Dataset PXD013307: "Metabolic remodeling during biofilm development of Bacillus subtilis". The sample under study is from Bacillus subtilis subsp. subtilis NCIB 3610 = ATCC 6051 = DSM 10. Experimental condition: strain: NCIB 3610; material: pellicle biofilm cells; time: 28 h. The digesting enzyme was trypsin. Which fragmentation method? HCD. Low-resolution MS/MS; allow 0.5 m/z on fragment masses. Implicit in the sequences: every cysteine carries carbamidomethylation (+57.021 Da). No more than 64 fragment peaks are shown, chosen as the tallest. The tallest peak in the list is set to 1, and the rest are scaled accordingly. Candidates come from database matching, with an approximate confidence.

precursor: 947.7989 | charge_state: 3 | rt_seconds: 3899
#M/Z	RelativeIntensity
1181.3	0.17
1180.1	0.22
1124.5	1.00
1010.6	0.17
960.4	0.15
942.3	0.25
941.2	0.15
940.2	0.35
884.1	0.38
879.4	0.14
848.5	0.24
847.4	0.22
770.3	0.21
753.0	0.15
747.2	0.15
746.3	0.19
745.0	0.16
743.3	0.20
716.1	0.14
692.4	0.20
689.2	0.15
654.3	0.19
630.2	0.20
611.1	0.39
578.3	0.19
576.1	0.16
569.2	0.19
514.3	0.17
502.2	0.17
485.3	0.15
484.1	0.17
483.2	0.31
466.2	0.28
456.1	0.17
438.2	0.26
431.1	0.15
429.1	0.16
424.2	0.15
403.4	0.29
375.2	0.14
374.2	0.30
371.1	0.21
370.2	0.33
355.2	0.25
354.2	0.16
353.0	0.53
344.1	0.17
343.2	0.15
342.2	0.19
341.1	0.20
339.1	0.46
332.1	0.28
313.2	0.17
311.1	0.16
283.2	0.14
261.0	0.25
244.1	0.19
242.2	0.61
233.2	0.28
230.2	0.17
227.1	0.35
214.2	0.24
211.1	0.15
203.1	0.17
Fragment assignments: y3+ +NLK = 374.2, y5+ +WE = 689.2, y6+ +G = 746.3, y7+ +T = 847.4, y8+ +L = 960.4, y10++ +PY = 611.1, y11++ +Y = 692.4, y14++ +PEF = 879.4, b2+ +AM = 203.1, b3+ +E = 332.1, b5+ +AV = 502.2, b7+ +GA = 630.2, b8+ +I = 743.3, y2-H2O+ = 242.2
Putative IDs: {"AMEAVGAIVENPEFYPYLTGWENLK": 0.99}
Modified residues: none
Measured neutral mass: 2840.375 Da
Stretches of unproven order: A1-M2, A4-V5, G6-A7, V9-N11, P12-F14, P16-Y17, W21-E22, N23-K25